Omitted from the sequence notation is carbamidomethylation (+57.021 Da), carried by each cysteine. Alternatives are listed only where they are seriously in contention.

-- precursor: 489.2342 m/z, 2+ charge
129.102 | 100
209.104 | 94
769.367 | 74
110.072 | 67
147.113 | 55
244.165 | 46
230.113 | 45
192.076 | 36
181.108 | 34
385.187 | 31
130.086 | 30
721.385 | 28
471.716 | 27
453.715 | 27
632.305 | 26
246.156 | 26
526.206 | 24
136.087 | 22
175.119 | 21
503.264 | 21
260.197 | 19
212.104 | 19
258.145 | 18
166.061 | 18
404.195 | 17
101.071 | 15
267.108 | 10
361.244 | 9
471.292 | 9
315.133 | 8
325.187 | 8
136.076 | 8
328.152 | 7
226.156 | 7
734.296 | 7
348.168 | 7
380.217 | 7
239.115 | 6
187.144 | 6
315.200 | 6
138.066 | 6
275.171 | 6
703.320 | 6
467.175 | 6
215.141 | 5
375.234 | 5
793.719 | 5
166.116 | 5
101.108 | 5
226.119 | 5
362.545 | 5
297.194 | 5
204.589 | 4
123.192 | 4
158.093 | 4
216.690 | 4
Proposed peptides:
* AHHEVCPK (prob. 99%)
Elemental formula: C41H64N14O12S
Calculated monoisotopic mass: 976.4549 Da
Precursor error: -1.1 ppm
Protein's organism: Homo sapiens
Observed mass: 976.454 Da
Fragment annotation:
129.102 | 100 <y1-H2O>
209.104 | 94 <b2>
769.367 | 74 <y6>
110.072 | 67 <H immonium>
147.113 | 55 <y1>
244.165 | 46 <y2>
230.113 | 45 <n/a>
192.076 | 36 <n/a>
181.108 | 34 <a2>
385.187 | 31 <y6²⁺>
130.086 | 30 <y1-NH3>
721.385 | 28 <n/a>
471.716 | 27 <n/a>
453.715 | 27 <y7²⁺>
632.305 | 26 <y5>
246.156 | 26 <n/a>
526.206 | 24 <int. HEVC>
136.087 | 22 <n/a>
175.119 | 21 <n/a>
503.264 | 21 <y4>
260.197 | 19 <n/a>
212.104 | 19 <n/a>
258.145 | 18 <n/a>
166.061 | 18 <n/a>
404.195 | 17 <y3>
101.071 | 15 <n/a>
267.108 | 10 <int. HE>
361.244 | 9 <n/a>
471.292 | 9 <n/a>
315.133 | 8 <n/a>
325.187 | 8 <n/a>
136.076 | 8 <n/a>
328.152 | 7 <b3-H2O>
226.156 | 7 <y2-H2O>
734.296 | 7 <b6>
348.168 | 7 <n/a>
380.217 | 7 <n/a>
239.115 | 6 <int. HE-CO>
187.144 | 6 <n/a>
315.200 | 6 <n/a>
138.066 | 6 <n/a>
275.171 | 6 <n/a>
703.320 | 6 <n/a>
467.175 | 6 <n/a>
215.141 | 5 <n/a>
375.234 | 5 <n/a>
793.719 | 5 <n/a>
166.116 | 5 <n/a>
101.108 | 5 <K immonium>
226.119 | 5 <n/a>
362.545 | 5 <n/a>
297.194 | 5 <n/a>
204.589 | 4 <n/a>
123.192 | 4 <n/a>
158.093 | 4 <n/a>
216.690 | 4 <n/a>

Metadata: Source species: Homo sapiens. Sample conditions: material: cell line; strain: A2780. Enzyme: trypsin. Tandem mass spectra were obtained by HCD.